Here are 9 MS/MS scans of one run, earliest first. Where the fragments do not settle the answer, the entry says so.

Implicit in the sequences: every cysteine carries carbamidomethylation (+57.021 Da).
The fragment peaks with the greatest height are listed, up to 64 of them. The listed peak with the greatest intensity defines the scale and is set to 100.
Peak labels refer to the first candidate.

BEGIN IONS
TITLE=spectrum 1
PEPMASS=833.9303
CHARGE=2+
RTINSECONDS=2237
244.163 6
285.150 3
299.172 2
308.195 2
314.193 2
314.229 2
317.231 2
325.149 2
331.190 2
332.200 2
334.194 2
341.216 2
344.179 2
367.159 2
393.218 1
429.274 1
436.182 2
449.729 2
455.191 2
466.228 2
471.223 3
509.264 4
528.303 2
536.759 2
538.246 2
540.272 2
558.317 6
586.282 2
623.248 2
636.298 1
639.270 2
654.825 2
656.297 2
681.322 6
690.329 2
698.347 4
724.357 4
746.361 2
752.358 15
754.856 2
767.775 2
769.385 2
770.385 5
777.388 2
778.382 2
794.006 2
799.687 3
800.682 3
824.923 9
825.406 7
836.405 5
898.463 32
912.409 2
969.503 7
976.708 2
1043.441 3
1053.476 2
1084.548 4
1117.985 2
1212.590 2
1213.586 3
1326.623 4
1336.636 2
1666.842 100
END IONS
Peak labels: 244.163 y2, 341.216 b4, 449.729 y8 2+, 558.317 y5, 654.825 y12-H2O 2+, 681.322 b7-NH3, 698.347 b7, 752.358 b8-NH3, 769.385 b8, 777.388 y15 2+, 824.923 parent-H2O 2+, 825.406 parent-NH3 2+, 898.463 y8, 969.503 y9, 1212.590 y11, 1326.623 y12, 1336.636 b13, 1666.842 parent
ID: IGGINENAPQDNISPK (strong)
Formula: C70H115N21O26; Calculated mass: 1665.8322 Da; Precursor mass error: +8.3 ppm; Explained intensity: 67%; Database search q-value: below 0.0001

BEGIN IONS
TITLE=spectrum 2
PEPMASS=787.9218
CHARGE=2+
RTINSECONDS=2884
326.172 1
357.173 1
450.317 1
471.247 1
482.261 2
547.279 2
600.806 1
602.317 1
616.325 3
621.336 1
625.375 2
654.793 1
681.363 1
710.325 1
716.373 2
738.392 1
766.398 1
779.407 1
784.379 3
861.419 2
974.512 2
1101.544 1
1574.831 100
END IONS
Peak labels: 326.172 b3-H2O, 547.279 y5, 600.806 b11 2+, 616.325 y11 2+, 779.407 parent-NH3 2+, 861.419 y8, 974.512 y9
ID: TIEKELSNLDGVEK (strong)
Formula: C67H115N17O26; Calculated mass: 1573.8199 Da; Precursor mass error: +5.8 ppm; Explained intensity: 10%; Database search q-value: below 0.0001

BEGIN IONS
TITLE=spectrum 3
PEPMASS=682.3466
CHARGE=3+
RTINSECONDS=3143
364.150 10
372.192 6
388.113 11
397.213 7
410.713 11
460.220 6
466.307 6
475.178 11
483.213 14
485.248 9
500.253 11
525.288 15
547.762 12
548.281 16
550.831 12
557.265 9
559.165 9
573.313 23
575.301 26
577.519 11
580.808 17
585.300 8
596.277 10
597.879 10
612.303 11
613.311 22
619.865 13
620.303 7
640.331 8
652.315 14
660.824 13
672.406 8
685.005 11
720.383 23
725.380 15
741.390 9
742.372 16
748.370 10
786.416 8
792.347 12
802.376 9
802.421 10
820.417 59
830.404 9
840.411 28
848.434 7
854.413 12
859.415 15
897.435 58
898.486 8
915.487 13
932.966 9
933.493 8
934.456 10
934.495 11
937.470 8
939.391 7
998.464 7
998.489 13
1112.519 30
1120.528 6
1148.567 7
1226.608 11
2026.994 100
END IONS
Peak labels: 364.150 DFT internal, 397.213 y3, 410.713 b7 2+, 547.762 y10-H2O 2+, 612.303 y5, 613.311 y11 2+, 652.315 b12-NH3 2+, 660.824 b12 2+, 725.380 y6, 802.421 b7-H2O, 820.417 b7, 840.411 y7, 897.435 y8, 915.487 b8-H2O, 933.493 b8, 998.489 y9, 1112.519 y10
ID: TVKQDFTINTGDIQSYSK (strong)
Formula: C89H141N23O32; Calculated mass: 2044.0113 Da; Precursor mass error: +3.3 ppm; Explained intensity: 36%; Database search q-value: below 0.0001

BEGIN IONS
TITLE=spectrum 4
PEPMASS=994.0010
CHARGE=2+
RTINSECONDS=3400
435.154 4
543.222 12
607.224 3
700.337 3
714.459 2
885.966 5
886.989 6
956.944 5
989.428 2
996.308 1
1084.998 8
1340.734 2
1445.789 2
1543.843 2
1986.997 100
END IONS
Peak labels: 543.222 b5, 714.459 y6, 1340.734 y12-NH3, 1543.843 y14, 1986.997 parent
ID: GCPEVSSQALEDLKVQAR (weak)

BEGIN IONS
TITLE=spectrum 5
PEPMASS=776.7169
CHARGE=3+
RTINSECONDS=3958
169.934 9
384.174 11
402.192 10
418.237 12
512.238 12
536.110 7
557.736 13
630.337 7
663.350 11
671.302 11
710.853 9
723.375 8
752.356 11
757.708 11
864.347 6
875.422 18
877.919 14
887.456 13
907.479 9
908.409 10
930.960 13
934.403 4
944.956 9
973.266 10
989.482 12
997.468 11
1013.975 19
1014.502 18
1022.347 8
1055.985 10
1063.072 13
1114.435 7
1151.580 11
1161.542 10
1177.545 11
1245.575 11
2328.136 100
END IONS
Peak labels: 418.237 y3, 723.375 y6, 875.422 b7, 997.468 y8-NH3, 1014.502 y8, 1151.580 b9, 1177.545 y9
ID: RIEYEPSIYYQYFASDKR (strong)
Formula: C108H154N26O32; Calculated mass: 2327.1222 Da; Precursor mass error: +2.8 ppm; Explained intensity: 18%; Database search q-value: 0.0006; Source protein: Type IX secretion system membrane protein, PorP/SprF family (SAMN05444388_108157, A0A1M5RI41)

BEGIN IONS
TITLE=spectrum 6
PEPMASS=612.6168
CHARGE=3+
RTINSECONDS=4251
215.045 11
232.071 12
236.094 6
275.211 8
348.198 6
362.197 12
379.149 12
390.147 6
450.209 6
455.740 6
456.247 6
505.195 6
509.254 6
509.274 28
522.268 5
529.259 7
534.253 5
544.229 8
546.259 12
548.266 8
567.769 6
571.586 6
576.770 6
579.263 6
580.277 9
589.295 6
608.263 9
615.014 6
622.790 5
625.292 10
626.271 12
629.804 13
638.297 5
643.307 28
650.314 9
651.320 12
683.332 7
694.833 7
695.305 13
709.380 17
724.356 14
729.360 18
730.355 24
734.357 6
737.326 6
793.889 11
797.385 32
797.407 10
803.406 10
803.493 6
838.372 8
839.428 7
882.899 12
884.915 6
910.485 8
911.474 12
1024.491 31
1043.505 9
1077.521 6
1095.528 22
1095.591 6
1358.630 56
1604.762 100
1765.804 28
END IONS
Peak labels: 232.071 b2, 275.211 y2, 379.149 b3, 455.740 y7 2+, 576.770 y9-H2O 2+, 579.263 b5, 650.314 y5, 729.360 y12 2+, 793.889 y13-H2O 2+, 797.385 y6, 882.899 y14 2+, 910.485 y7, 1024.491 y8-NH3, 1358.630 y11, 1604.762 y13
ID: ACFVTSEMLFEMDKK (very strong)
Formula: C80H126N18O25S3; Calculated mass: 1834.8304 Da; Precursor mass error: -1.0 ppm; Explained intensity: 40%; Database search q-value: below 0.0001; Source protein: Coenzyme F390 synthetase-like protein (Fjoh_1040, A5FL48)

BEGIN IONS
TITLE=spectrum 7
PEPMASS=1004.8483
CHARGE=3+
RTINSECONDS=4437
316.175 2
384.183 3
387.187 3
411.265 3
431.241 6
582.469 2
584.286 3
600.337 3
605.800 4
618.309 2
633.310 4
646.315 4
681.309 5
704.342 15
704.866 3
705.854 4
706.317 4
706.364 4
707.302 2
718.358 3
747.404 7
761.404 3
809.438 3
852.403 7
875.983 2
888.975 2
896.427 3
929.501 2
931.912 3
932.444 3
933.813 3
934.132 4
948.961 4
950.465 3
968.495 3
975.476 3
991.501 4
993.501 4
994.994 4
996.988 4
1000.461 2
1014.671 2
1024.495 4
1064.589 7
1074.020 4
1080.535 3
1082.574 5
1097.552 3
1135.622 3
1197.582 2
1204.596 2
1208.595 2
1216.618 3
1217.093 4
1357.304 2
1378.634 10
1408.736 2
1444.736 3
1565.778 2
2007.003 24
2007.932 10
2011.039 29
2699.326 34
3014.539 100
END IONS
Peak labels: 387.187 SGEL internal, 411.265 b4, 431.241 y3, 681.309 y12-NH3 2+, 704.342 y6, 704.866 b14 2+, 761.404 b15 2+, 809.438 b16-NH3 2+, 932.444 y8-H2O, 950.465 y8, 1024.495 y19 2+, 1064.589 b10, 1135.622 b11, 1378.634 y12, 1408.736 b14, 2699.326 y25
ID: LTVPGNHFVVASGELINGQEVFSADHFK (strong)
Formula: C137H206N36O41; Calculated mass: 3011.5141 Da; Precursor mass error: +3.0 ppm; Explained intensity: 25%; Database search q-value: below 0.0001; Source protein: Peptidase M1 membrane alanine aminopeptidase domain-containing protein (SAMN05444388_104142, A0A1M5MDU4)

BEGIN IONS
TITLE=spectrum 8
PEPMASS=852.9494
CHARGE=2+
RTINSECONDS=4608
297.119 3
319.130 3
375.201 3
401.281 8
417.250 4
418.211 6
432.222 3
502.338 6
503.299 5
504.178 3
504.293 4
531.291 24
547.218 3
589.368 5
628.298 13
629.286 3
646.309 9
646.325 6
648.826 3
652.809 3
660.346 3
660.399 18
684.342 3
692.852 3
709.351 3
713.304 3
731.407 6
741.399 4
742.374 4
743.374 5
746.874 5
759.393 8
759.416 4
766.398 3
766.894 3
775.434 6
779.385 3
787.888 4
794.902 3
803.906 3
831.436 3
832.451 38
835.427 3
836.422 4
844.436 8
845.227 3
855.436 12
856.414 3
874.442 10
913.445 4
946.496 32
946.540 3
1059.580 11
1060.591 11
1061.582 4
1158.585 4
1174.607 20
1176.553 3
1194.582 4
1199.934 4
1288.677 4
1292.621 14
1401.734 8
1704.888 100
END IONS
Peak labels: 375.201 FNL internal, 401.281 y3, 418.211 b4, 432.222 GFNL internal, 502.338 y4, 503.299 a5, 531.291 b5, 589.368 y5, 628.298 b6-H2O, 629.286 b6-NH3, 646.325 b6, 660.399 y6, 692.852 y13-NH3 2+, 731.407 a7, 741.399 b7-H2O, 742.374 b7-NH3, 759.393 b7, 766.398 y14-NH3 2+, 766.894 y14-NH3 2+ 13C, 775.434 y7, 794.902 y15-NH3 2+, 832.451 y8, 844.436 parent-NH3 2+, 855.436 b8-H2O, 856.414 b8-NH3, 913.445 b9-NH3, 946.496 y9, 1059.580 y10, 1060.591 y10 13C, 1174.607 y11, 1401.734 y13, 1704.888 parent
ID: VGFNLDLNGDASTLLR (very strong)
Formula: C74H121N21O25; Calculated mass: 1703.8842 Da; Precursor mass error: -0.0 ppm; Explained intensity: 75%; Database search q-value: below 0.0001; Source protein: TonB-dependent transporter Oar-like beta-barrel domain-containing protein (Fjoh_3841, A5FD66)

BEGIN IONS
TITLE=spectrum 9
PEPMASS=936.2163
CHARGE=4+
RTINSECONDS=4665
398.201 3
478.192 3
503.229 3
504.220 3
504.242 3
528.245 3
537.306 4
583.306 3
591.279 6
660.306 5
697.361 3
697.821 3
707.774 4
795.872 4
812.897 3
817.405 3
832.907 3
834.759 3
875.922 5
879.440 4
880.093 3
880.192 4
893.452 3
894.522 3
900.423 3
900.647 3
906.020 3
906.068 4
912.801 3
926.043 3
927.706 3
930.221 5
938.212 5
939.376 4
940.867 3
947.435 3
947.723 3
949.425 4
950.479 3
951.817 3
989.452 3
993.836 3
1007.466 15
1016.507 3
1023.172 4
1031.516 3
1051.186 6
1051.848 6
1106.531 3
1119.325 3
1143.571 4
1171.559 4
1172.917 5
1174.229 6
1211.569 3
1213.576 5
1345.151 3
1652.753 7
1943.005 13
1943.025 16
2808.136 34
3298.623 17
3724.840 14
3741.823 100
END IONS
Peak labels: 478.192 DSQF internal, 537.306 y4, 591.279 b5, 660.306 b6-H2O, 697.361 y18 3+, 879.440 y23 3+, 989.452 b9-H2O, 1007.466 b9, 1051.186 y28 3+, 1106.531 b10, 1652.753 b15, 1943.005 y17, 3298.623 y29, 3741.823 parent
ID: LDSQFSSEIVNNGNFFPANFDKPHDLSAILNYK (weak)

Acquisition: Species: Flavobacterium johnsoniae. Conditions of this sample: medium: CYE medium. Peptides were produced with trypsin as the protease. Spectra were acquired on timsTOF Pro.